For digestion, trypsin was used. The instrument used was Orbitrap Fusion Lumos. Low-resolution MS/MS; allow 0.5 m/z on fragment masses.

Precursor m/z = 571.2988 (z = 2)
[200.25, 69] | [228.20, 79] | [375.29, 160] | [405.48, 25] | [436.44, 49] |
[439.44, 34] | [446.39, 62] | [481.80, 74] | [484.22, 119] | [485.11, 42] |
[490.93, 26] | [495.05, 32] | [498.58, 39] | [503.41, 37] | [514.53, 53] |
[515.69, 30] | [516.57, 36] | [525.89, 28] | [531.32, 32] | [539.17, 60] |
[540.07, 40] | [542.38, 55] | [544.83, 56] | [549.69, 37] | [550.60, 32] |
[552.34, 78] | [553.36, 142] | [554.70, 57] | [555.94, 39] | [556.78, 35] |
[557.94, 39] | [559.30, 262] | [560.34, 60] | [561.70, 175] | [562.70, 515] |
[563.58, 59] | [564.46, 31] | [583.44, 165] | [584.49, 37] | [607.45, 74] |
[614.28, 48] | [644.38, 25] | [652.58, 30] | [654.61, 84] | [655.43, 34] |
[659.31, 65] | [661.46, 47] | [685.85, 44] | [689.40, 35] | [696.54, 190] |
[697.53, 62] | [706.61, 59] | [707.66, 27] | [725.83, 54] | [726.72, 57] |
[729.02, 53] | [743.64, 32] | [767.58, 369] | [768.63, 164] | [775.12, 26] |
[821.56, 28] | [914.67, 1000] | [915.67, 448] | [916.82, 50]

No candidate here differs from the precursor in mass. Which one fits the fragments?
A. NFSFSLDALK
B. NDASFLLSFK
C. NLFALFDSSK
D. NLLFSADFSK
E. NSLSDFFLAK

Candidate C.

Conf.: very strong
Fragment ions:
914.67 → y8
562.70 → precursor-H2O++
915.67 → y8 isotope
767.58 → y7
559.30 → b5
696.54 → y6
583.44 → y5
768.63 → y7 isotope
375.29 → b3
228.20 → b2
200.25 → a2
446.39 → b4
697.53 → y6 isotope
560.34 → b5 isotope
706.61 → b6
542.38 → b5-NH3
436.44 → y4
584.49 → y5 isotope
821.56 → b7
707.66 → b6 isotope